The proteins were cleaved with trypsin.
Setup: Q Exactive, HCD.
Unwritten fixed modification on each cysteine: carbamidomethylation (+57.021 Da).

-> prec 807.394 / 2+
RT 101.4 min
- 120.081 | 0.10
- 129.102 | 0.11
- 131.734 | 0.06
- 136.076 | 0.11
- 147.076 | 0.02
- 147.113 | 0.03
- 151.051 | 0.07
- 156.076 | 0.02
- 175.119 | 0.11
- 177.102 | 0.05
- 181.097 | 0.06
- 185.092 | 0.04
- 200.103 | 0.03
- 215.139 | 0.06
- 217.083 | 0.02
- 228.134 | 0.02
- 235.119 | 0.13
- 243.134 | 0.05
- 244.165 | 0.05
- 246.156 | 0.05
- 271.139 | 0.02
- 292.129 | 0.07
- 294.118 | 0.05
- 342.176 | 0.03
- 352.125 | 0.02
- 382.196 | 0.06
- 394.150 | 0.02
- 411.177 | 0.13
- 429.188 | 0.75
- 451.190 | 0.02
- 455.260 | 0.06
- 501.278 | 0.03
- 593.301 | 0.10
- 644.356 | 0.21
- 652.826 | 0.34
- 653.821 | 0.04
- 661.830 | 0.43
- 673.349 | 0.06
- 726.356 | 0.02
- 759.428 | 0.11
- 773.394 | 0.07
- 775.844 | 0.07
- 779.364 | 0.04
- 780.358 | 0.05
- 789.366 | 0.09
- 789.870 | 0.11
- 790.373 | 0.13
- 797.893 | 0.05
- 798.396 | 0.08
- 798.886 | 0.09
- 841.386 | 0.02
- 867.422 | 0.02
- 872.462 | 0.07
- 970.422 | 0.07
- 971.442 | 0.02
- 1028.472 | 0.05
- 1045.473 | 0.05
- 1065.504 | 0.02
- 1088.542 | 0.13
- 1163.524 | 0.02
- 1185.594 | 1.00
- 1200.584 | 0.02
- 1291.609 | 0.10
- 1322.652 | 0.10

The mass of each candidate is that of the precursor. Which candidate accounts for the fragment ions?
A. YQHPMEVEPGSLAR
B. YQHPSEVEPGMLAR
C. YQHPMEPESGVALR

B (YQHPSEVEPGMLAR). Matching b and y ions: 9 for A, 14 for B and 8 for C.

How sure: 99%
Interpreted peaks: 136.08 immonium Y, 175.12 y1, 185.09 internal-PS, 217.08 internal-SE, 235.12 internal-HP, 246.16 y2, 292.13 b2, 411.18 b3-H2O, 429.19 b3, 593.30 y11 2+, 644.36 y6, 652.83 y12-H2O 2+, 661.83 y12 2+, 773.39 y7, 841.39 b7, 872.46 y8, 970.42 b8, 1088.54 y10, 1185.59 y11, 1322.65 y12